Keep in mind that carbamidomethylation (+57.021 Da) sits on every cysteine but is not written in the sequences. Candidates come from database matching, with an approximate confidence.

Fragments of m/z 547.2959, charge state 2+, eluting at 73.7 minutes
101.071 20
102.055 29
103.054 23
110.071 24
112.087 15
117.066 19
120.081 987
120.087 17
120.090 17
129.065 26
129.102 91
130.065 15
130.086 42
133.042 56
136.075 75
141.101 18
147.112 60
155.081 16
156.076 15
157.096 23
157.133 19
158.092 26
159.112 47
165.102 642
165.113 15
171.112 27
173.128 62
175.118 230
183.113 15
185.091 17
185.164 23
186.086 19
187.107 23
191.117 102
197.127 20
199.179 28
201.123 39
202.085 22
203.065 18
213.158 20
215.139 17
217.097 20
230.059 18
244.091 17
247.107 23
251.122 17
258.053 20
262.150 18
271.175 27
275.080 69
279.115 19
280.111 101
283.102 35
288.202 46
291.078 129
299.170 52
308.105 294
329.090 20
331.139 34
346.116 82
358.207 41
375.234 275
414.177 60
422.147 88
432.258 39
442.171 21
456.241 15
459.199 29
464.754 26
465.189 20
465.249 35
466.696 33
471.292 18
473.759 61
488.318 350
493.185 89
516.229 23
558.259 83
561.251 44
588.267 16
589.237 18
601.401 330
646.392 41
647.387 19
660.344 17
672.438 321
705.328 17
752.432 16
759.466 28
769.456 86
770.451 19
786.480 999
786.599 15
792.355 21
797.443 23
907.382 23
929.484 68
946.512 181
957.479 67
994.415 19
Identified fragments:
  112.09 imm R-NH3
  120.08 imm F
  133.04 imm C(cam)
  158.09 y1-NH3
  173.13 int. IS-CO
  175.12 y1
  183.11 int. IS-H2O
  186.09 int. NA
  201.12 int. IS
  271.18 y2-NH3
  275.08 int. CN
  280.11 a2
  288.20 y2
  299.17 int. NAL
  308.11 b2
  346.12 int. CNA
  358.21 y3-NH3
  375.23 y3
  422.15 b3
  459.20 int. CNAL
  464.75 y8-H2O^2
  465.19 a4
  465.25 y8-NH3^2
  471.29 y4-NH3
  473.76 y8^2
  488.32 y4
  493.19 b4
  589.24 b5-NH3
  601.40 y5
  672.44 y6
  769.46 y7-NH3
  786.48 y7
  929.48 y8-NH3
  946.51 y8
Call: FCNALISIR
How sure: 99%
Modified residues: only the fixed ones
Error: +2.1 ppm
Explained intensity: 66%
Cleavages seen: 8 of 8
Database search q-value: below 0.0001
Taxon: Marchantia polymorpha
Neutral mass: 1092.577 Da
Order not fixed by the main ion series: none

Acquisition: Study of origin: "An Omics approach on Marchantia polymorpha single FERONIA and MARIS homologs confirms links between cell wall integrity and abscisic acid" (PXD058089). Sample: Marchantia polymorpha. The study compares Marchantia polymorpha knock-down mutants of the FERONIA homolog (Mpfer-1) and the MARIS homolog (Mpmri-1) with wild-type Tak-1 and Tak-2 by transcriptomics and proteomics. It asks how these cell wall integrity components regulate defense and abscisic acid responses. Conditions of this sample: run type: fraction series; material: thallus with rhizoids; pooled conditions: Tak-1, Tak-2, Mpfer-1, Mpmri-1; extract: strong cation exchange fractionation; fraction: SCX fraction 8. The peptides result from digestion with trypsin. Fragmentation: HCD; instrument: Q Exactive Plus.